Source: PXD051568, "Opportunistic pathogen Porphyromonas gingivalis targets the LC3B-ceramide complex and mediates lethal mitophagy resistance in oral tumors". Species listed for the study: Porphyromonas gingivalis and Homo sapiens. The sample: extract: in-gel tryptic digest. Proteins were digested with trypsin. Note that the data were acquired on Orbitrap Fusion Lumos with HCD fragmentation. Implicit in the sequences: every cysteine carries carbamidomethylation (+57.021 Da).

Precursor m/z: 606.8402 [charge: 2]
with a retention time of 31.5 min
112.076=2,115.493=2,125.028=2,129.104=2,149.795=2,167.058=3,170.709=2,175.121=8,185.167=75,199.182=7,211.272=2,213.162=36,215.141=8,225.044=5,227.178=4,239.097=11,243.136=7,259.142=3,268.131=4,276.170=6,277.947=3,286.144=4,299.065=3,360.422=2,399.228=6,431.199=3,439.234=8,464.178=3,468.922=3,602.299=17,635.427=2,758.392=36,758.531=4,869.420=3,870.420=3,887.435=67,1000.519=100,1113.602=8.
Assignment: VIIEK(+27.99)YYTR
Probability: 90%
Lower-ranked matches: none found
Mods: formylation on K5
Elemental formula: C57H89N13O16
Precursor mass error: +8.9 ppm
Bond coverage: 8 of 8
Source protein: Small ribosomal subunit protein eS17 (RPS17, P08708)
Residues: 15-23
Precursor neutral mass: 1211.666 Da
Explained peaks: 1000.519: y7, 185.167: a2, 887.435: y6, 213.162: b2, 758.392: y5, 602.299: y4, 175.121: y1, 215.141: int. IE-CO, 1113.602: y8, 439.234: y3, 199.182: int. II-CO, 243.136: int. IE, 399.228: int. IEK(+27.99), 276.170: y2, 286.144: int. EK(+27.99), 227.178: int. II, 268.131: int. EK(+27.99)-H2O, 259.142: y2-NH3, 870.420: y6-H2O M+1, 869.420: y6-H2O